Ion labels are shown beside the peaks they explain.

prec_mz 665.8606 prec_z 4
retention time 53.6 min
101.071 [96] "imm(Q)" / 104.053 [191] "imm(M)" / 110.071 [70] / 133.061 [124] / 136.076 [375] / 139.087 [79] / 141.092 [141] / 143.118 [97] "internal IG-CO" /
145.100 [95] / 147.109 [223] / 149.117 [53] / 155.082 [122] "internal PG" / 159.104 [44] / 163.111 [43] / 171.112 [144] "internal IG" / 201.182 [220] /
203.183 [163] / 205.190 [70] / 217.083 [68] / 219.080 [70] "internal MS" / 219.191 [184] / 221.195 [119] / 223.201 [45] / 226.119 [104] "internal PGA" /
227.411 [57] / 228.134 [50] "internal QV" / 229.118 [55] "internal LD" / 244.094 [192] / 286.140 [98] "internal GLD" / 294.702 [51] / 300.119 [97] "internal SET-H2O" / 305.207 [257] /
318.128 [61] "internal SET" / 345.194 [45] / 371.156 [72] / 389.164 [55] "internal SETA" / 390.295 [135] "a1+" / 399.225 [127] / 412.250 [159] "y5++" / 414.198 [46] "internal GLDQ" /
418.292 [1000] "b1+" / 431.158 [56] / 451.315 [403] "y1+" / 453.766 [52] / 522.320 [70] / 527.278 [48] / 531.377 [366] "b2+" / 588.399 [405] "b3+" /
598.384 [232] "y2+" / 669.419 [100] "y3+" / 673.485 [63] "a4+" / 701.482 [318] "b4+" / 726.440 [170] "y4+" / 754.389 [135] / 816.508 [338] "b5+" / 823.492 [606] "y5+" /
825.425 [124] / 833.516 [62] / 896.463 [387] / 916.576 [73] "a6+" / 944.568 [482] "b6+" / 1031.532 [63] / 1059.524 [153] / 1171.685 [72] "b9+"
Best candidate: [iTRAQ8plex]-IIGLDQVAGMSETAM[Oxidation]PGAFK[iTRAQ8plex], probability 55%; [iTRAQ8plex]-IIGLDQVAGM[Oxidation]SETAMPGAFK[iTRAQ8plex], probability 45%
Precursor neutral mass: 2659.413 Da

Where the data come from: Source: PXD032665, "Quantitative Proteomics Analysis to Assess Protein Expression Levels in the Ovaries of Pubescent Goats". Source species: Capra hircus. Digestion of the proteins employed trypsin. The experiment used Q Exactive HF as its mass spectrometer.